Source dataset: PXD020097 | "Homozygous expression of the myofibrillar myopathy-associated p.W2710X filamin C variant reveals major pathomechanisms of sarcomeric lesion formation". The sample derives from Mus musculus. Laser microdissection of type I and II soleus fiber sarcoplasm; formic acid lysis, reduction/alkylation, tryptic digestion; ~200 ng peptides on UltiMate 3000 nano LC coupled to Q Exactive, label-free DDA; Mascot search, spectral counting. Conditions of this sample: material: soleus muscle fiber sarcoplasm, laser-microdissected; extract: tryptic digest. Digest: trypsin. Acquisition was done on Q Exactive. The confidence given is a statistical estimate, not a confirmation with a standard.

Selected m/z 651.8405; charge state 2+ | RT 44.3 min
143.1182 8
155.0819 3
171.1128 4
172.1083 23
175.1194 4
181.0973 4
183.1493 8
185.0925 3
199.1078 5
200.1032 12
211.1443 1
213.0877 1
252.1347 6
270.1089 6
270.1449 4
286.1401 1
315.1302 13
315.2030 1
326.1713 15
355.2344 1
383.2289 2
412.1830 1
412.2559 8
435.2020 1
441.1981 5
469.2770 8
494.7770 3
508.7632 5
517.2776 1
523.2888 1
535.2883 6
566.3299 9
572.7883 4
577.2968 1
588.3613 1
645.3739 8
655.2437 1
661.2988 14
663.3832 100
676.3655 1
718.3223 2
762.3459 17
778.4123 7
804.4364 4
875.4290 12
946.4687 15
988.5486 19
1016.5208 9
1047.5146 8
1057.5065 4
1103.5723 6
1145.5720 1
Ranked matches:
1) [+57.0215]-AADPIDPPGPPAK	likely
Neutral mass: 1301.666 Da
Identified fragments:
143.1182 8 unassigned
155.0819 3 int(PG)
171.1128 4 unassigned
172.1083 23 a2
175.1194 4 unassigned
181.0973 4 unassigned
183.1493 8 int(PI-28)
185.0925 3 int(DP-28)
199.1078 5 unassigned
200.1032 12 b2
211.1443 1 int(PI)
213.0877 1 int(DP)
252.1347 6 int(PPG)
270.1089 6 unassigned
270.1449 4 unassigned
286.1401 1 unassigned
315.1302 13 b3
315.2030 1 y3
326.1713 15 int(DPI)
355.2344 1 unassigned
383.2289 2 unassigned
412.1830 1 b4
412.2559 8 y4
435.2020 1 unassigned
441.1981 5 int(DPID)
469.2770 8 y5
494.7770 3 y10^2+
508.7632 5 unassigned
517.2776 1 int(PPGPPA)
523.2888 1 unassigned
535.2883 6 unassigned
566.3299 9 y6
572.7883 4 unassigned
577.2968 1 int(PIDPPG)
588.3613 1 unassigned
645.3739 8 unassigned
655.2437 1 unassigned
661.2988 14 unassigned
663.3832 100 y7
676.3655 1 unassigned
718.3223 2 unassigned
762.3459 17 unassigned
778.4123 7 y8
804.4364 4 unassigned
875.4290 12 unassigned
946.4687 15 unassigned
988.5486 19 y10
1016.5208 9 unassigned
1047.5146 8 unassigned
1057.5065 4 unassigned
1103.5723 6 y11
1145.5720 1 unassigned